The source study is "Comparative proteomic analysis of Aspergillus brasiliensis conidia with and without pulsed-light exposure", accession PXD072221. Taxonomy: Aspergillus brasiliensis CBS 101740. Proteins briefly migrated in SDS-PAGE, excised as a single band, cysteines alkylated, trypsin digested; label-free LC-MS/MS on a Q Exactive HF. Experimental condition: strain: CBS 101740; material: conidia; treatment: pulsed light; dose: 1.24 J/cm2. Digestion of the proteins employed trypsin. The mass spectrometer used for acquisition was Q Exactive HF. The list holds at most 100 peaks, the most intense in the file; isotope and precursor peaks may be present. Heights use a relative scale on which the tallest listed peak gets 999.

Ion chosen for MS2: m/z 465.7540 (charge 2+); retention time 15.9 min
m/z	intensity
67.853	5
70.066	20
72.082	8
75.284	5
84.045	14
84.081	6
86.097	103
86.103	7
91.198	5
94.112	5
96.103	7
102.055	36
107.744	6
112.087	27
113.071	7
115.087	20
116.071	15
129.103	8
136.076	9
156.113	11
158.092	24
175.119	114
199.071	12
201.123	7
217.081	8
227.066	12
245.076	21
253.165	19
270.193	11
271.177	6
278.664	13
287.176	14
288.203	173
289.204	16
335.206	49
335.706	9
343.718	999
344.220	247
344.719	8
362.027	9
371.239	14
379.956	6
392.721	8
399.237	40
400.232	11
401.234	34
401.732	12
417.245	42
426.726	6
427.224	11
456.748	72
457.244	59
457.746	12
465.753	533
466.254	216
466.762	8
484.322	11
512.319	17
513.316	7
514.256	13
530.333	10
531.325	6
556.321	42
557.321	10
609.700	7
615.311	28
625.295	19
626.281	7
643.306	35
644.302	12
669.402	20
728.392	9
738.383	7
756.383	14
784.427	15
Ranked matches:
- IREDLER (confidence 0.75)
Fragment matches:
ion	m/z
y1+	175.119
y3+	417.245
b2+	270.193
b3+	399.237
b4+	514.256
b6+	756.383
y1-NH3+	158.092
y5-H2O+	643.306
b2-NH3+	253.165
b6-H2O+	738.383
a3+	371.239
a6+	728.392
precursor-H2O++	456.748
precursor-NH3++	457.244
precursor++	465.753
immonium E-H2O	84.045
immonium L/I	86.097
immonium E	102.055
immonium R-NH3	112.087
precursor-NH3++ iso1	457.746
precursor++ iso1	466.254